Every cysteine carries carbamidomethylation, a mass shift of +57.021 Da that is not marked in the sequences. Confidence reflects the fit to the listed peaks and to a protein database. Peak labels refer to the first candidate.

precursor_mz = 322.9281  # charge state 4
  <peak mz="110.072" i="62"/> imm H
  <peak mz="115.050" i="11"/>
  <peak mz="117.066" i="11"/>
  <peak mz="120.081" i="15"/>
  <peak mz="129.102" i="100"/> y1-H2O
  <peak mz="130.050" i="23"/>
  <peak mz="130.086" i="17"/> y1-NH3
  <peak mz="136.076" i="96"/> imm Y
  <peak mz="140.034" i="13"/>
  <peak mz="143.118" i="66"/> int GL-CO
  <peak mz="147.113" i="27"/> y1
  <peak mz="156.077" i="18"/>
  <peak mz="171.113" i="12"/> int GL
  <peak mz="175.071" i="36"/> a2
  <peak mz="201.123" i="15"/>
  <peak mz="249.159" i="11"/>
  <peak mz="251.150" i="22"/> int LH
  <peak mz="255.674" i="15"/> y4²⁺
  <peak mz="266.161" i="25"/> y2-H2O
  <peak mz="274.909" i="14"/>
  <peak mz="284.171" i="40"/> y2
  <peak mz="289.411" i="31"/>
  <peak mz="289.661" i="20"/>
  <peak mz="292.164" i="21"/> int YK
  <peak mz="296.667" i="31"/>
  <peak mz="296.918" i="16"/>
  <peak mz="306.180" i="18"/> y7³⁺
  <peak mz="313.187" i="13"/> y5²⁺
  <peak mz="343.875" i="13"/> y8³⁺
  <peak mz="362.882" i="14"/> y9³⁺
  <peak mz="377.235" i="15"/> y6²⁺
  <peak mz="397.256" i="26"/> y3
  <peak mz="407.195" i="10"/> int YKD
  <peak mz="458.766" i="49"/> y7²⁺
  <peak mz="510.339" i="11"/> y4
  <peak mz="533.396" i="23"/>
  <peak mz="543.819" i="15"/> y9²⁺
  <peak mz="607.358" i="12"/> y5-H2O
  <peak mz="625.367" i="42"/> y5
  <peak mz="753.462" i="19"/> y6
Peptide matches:
1) DSGLYKDLLHK, 0.99
PTMs: none
Elemental formula: C58H93N15O18
Monoisotopic mass: 1287.6823 Da
Share of listed intensity explained: 76%
Source protein: Sodium-dependent phosphate transporter 2 (SLC20A2, Q08357)
Location: 350-360
Organism: Homo sapiens
Measured neutral mass: 1287.683 Da
Order not shown by the fragments: D1-S2

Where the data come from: The sample derives from Homo sapiens. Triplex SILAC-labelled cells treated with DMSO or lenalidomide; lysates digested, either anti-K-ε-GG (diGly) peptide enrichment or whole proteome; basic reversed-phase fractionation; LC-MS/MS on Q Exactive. Recorded for this sample: extract: whole proteome; method: triplex SILAC (light/medium/heavy), basic reversed-phase fractionation, Q Exactive; silac mix: light DMSO, medium lenalidomide 1 uM, heavy lenalidomide 10 uM; fraction: 02. The peptides come from proteins digested with trypsin. Which fragmentation method? HCD.